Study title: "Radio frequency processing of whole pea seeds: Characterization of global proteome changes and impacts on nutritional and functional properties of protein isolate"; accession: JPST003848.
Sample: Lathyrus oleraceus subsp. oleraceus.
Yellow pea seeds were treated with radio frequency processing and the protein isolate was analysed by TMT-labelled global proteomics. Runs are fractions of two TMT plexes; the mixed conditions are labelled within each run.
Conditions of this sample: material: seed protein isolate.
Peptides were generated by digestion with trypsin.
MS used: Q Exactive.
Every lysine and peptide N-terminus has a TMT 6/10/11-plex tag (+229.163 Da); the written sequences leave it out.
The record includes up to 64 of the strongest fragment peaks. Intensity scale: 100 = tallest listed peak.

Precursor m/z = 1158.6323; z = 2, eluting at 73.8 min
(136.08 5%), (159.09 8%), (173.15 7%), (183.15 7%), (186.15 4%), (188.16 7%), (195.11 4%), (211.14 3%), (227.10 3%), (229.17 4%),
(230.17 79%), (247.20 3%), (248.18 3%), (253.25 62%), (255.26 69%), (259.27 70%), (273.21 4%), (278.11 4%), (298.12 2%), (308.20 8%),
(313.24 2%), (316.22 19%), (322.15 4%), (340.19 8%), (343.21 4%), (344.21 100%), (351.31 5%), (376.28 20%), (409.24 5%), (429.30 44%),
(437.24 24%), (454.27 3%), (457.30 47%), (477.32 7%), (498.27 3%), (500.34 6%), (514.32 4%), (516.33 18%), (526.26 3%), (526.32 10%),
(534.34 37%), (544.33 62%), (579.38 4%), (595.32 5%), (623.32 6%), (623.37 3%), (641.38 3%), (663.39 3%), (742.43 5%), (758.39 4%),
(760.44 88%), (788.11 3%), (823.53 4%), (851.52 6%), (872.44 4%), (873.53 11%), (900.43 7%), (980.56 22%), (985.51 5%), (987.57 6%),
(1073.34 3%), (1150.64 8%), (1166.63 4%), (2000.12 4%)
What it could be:
#1 NISPPLEWYNLPEGTK 0.99
Mods: only the fixed ones
Monoisotopic mass: 2315.2567 Da
Precursor error: -2.9 ppm
Protein match: Uncharacterized protein (KIW84_076665, A0A9D5A3S9)
Location: 36-51
Precursor neutral mass: 2315.250 Da
Fragment ions:
m/z 136.08: immonium Y
m/z 159.09: immonium W
m/z 183.15: int(PL-CO)
m/z 195.11: int(PP)
m/z 211.14: int(PL)
m/z 227.10: int(PE)
m/z 230.17: whole tag
m/z 278.11: int(YN)
m/z 308.20: int(PPL)
m/z 316.22: a1
m/z 340.19: int(PLE)
m/z 344.21: b1
m/z 376.28: y1
m/z 429.30: a2
m/z 437.24: int(PPLE)
m/z 457.30: b2
m/z 477.32: y2
m/z 516.33: a3
m/z 526.26: int(PLEW)
m/z 526.32: b3-H2O
m/z 534.34: y3
m/z 544.33: b3
m/z 623.32: int(PPLEW)
m/z 623.37: b4-H2O
m/z 641.38: b4
m/z 663.39: y4
m/z 742.43: y5-H2O
m/z 760.44: y5
m/z 823.53: a6
m/z 851.52: b6
m/z 873.53: y6
m/z 980.56: b7
m/z 987.57: y7
m/z 1150.64: y8
m/z 1166.63: b8